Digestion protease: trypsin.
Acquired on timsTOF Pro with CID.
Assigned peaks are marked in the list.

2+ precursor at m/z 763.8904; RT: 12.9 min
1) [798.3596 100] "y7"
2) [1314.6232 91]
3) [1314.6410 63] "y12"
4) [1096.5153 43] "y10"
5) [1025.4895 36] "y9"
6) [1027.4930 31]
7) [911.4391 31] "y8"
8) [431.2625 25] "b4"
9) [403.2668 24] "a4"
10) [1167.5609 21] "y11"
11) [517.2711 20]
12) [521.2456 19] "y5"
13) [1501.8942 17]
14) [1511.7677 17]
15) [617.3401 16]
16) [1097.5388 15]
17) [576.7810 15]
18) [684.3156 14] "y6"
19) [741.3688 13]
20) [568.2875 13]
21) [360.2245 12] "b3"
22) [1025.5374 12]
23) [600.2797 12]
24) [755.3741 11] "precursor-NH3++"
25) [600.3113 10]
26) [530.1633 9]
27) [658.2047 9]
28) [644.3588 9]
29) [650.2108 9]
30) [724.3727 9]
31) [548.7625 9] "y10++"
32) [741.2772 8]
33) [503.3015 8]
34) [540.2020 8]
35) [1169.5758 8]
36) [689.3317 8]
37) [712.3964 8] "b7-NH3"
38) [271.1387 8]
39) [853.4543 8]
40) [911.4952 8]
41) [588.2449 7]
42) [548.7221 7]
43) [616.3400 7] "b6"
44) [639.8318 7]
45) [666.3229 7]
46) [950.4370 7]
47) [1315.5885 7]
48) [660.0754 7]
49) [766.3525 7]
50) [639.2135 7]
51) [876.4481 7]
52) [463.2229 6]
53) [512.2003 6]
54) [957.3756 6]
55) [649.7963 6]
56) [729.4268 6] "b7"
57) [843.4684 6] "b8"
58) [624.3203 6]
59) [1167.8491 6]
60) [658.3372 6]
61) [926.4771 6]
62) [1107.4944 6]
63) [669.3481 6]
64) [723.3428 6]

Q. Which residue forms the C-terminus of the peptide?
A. K, that is, lysine.

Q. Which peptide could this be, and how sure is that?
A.
#1 VIFAANINYDTGTK [99%]

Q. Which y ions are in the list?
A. y5, y6, y7, y8, y9, y10, y11 and y12.

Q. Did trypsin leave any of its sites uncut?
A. There are none.

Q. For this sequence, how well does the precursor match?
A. That is an error of -7.5 ppm, since the calculated m/z is 763.8961.